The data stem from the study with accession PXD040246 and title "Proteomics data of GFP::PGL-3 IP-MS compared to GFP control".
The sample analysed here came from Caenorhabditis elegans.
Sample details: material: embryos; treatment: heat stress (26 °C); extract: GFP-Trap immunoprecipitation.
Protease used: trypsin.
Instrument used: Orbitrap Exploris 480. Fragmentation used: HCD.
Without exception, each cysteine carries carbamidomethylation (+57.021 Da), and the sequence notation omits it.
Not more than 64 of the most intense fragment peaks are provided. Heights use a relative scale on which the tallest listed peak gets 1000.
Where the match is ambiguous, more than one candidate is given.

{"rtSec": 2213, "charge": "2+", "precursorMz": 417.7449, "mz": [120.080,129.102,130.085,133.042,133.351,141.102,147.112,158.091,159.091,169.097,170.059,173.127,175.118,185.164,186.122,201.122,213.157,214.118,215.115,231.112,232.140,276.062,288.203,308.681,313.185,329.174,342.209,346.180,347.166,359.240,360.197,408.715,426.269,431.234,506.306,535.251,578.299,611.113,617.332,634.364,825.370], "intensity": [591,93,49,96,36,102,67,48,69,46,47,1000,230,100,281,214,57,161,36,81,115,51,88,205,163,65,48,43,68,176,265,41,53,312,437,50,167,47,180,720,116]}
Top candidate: SLQFAIR (secure)
Mods: none | Chemical formula: C38H63N11O10 | Mass error: -0.8 ppm | Bonds covered: 5 of 6 | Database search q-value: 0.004 | Protein: Cytochrome c oxidase assembly factor 7 homolog (coa-7, Q23450) | Location: 188-194 | Neutral mass: 833.475 Da | Residues whose order the peaks leave open: S1-L2
Annotation:
- imm(F), 120.080
- y1-NH3, 158.091
- a2, 173.127
- y1, 175.118
- b2, 201.122
- y2, 288.203
- y3-NH3, 342.209
- y3, 359.240
- y4, 506.306
- y5-NH3, 617.332
- y5, 634.364